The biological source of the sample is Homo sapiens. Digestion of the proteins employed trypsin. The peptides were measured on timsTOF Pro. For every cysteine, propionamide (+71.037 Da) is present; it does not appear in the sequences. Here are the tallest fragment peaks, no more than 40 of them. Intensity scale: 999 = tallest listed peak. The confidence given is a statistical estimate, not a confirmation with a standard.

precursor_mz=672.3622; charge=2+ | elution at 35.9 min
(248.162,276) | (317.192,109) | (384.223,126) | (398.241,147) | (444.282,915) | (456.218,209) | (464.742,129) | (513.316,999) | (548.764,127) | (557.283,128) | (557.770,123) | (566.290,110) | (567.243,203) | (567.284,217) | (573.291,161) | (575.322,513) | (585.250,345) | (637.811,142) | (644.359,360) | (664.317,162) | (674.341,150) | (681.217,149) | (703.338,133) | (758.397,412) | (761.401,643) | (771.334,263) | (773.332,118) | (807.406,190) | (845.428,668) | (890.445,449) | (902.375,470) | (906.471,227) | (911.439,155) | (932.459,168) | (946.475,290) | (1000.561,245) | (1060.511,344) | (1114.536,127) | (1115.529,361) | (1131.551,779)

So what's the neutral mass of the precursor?
Multiplying (m/z − 1.00728) by 2 gives a neutral mass of 1342.710 Da.

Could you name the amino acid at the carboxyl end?
R (arginine).

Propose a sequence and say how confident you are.
LVANTSNMPVAAR - 99%

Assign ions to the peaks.
513.316 [y5] | 1131.551 [y11] | 845.428 [y8] | 758.397 [y7] | 644.359 [y6] | 1060.511 [y10] | 946.475 [y9] | 911.439 [b9-NH3] | 398.241 [b4] | 464.742 [y9-H2O++] | 557.283 [y11-H2O++] | 1114.536 [y11-NH3] | 557.770 [y11-NH3++] | 566.290 [y11++] | 317.192 [y3]

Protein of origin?
V-type proton ATPase catalytic subunit A (ATP6V1A, P38606), residues 311 to 323.

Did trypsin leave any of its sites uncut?
No missed sites.